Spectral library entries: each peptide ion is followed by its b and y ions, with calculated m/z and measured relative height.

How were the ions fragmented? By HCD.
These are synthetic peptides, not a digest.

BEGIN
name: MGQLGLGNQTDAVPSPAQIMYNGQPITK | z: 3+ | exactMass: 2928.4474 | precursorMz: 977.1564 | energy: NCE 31
#m/z	intensità [%]	assegnazione
147.113	64	y1
248.160	52	y2
317.128	39	b3
322.192	5	y6^2
430.212	15	b4
458.297	100	y4
487.233	13	b5
526.266	17	y9^2
600.317	22	b6
643.377	34	y6
657.339	21	b7
682.356	5	y12^2
730.882	35	y13^2
757.420	34	y7
774.398	14	y14^2
822.924	38	y15^2
872.459	4	y16^2
899.440	26	b9
920.484	89	y8
965.491	9	y18^2
1000.488	4	b10
1051.524	47	y9
1115.515	10	b11
1164.608	48	y10
1186.552	31	b12
1285.620	36	b13
1292.667	25	y11
1363.704	1	y12
1460.757	18	y13
1469.705	3	b15
1644.841	35	y15
END

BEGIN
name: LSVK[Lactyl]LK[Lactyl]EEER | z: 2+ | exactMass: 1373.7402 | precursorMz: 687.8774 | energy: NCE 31
#m/z	intensità [%]	assegnazione
175.119	100	y1
201.123	36	b2
300.192	49	b3
304.162	13	y2
433.204	10	y3
438.227	15	y6^2
500.308	18	b4
538.285	16	y7^2
562.247	37	y4
587.819	13	y8^2
613.392	3	b5
631.335	1	y9^2
762.363	61	y5
813.508	5	b6
875.447	85	y6
942.551	3	b7
1075.563	88	y7
1174.631	23	y8
1261.663	15	y9
END

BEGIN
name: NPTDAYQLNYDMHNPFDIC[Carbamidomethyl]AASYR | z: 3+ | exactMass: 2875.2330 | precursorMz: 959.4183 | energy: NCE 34
#m/z	intensità [%]	assegnazione
175.119	15	y1
212.103	22	b2
313.151	5	b3
338.182	3	y2
425.214	8	y3
428.178	6	b4
496.251	8	y4
499.215	7	b5
567.289	8	y5
727.319	15	y6
791.350	8	y13^2
840.403	33	y7
955.430	12	y8
987.417	4	y16^2
1043.959	5	y17^2
1102.499	4	y9
1199.551	100	y10
1282.552	4	y21^2
1313.594	33	y11
1450.653	11	y12
1581.694	8	y13
1696.721	7	y14
END

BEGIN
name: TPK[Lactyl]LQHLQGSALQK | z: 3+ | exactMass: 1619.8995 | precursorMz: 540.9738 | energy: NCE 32
#m/z	intensità [%]	assegnazione
147.113	93	y1
199.108	33	b2
230.150	1	y4^2
275.171	32	y2
320.687	2	b5^2
366.206	7	y7^2
388.255	14	y3
389.216	65	b6^2
399.224	13	b3
422.748	10	y8^2
445.758	11	b7^2
459.293	11	y4
491.277	23	y9^2
509.788	15	b8^2
512.308	10	b4
538.298	15	b9^2
555.307	15	y10^2
581.814	16	b10^2
603.346	100	y6
611.849	22	y11^2
617.333	20	b11^2
640.366	21	b5
711.907	68	y12^2
731.405	54	y7
760.433	52	y13^2
777.425	45	b6
844.489	28	y8
890.509	8	b7
981.548	14	y9
1018.568	14	b8
1075.589	2	b9
1109.606	4	y10
1222.690	3	y11
1233.659	6	b11
1346.743	4	b12
END

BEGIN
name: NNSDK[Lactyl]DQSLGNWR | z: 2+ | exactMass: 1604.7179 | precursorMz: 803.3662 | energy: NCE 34
#m/z	intensità [%]	assegnazione
175.119	28	y1
229.093	46	b2
316.125	10	b3
361.198	28	y2
431.152	9	b4
475.241	16	y3
481.197	1	b8^2
532.263	91	y4
588.294	3	y9^2
631.268	3	b5
645.347	44	y5
732.379	84	y6
746.295	3	b6
860.437	74	y7
975.464	100	y8
1175.580	54	y9
1290.607	46	y10
1377.639	57	y11
END

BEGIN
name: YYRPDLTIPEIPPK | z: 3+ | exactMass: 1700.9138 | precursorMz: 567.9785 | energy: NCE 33
#m/z	intensità [%]	assegnazione
147.113	24	y1
171.113	8	y3^2
244.166	23	y2
340.703	36	y6^2
341.218	100	y3
348.161	14	b5^2
454.302	18	y4
483.235	19	b3
583.345	7	y5
680.398	58	y6
695.315	24	b5
808.399	15	b6
909.446	52	b7
1022.531	10	b8
END

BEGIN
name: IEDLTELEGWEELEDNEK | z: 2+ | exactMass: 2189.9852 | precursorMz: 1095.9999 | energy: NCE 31
#m/z	intensità [%]	assegnazione
147.113	23	y1
243.134	38	b2
276.155	24	y2
358.161	100	b3
390.198	22	y3
471.245	16	b4
505.225	38	y4
572.293	53	b5
634.268	37	y5
701.335	34	b6
747.352	51	y6
876.395	34	y7
1248.538	45	y10
1377.580	28	y11
1619.707	40	y13
END

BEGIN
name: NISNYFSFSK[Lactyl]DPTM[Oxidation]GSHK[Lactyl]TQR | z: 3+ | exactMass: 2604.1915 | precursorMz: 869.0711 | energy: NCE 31
#m/z	intensità [%]	assegnazione
175.119	94	y1
228.134	100	b2
303.178	23	y2
315.166	25	b3
404.225	13	y3
429.209	42	b4
592.273	11	b5
604.341	34	y4
615.798	33	y10^2
673.312	21	y11^2
739.341	4	b6
773.370	8	y12^2
816.886	12	y13^2
826.373	7	b7
860.880	3	b14^2
885.454	17	y7
890.420	19	y14^2
932.907	8	b16^2
973.441	6	b8
1001.436	4	b17^2
1007.470	11	y16^2
1032.489	8	y8
1089.002	8	y17^2
1101.494	14	b18^2
1146.024	3	y18^2
1230.590	24	y10
1246.082	3	y20^2
1345.616	5	y11
1472.669	3	b12
1545.733	15	y12
1632.765	2	y13
END

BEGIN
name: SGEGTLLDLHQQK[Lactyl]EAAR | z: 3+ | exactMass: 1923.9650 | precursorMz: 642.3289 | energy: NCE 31
#m/z	intensità [%]	assegnazione
145.061	33	b2
175.119	47	y1
246.156	11	y2
274.103	38	b3
317.193	17	y3
432.173	11	b5
446.236	2	y4
520.268	25	y8^2
576.288	25	b11^2
576.810	26	y9^2
634.323	31	y10^2
646.352	5	y5
690.865	27	y11^2
740.376	7	b13^2
747.407	21	y12^2
774.410	17	y6
826.442	59	y14^2
886.452	100	b9
890.963	6	y15^2
902.469	47	y7
919.474	7	y16^2
1039.528	23	y8
1151.569	7	b11
1152.612	2	y9
1267.639	9	y10
END

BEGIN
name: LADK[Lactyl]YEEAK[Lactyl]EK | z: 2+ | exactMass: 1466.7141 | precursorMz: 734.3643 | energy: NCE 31
#m/z	intensità [%]	assegnazione
147.113	100	y1
185.128	31	b2
276.155	13	y2
300.155	15	b3
461.214	4	b7^2
476.271	19	y3
500.271	10	b4
547.309	18	y4
584.790	4	y8^2
596.790	1	b9^2
642.304	2	y9^2
663.335	3	b5
676.351	24	y5
792.377	1	b6
805.394	46	y6
968.457	56	y7
992.457	1	b8
1168.573	10	y8
1283.600	18	y9
1354.637	6	y10
END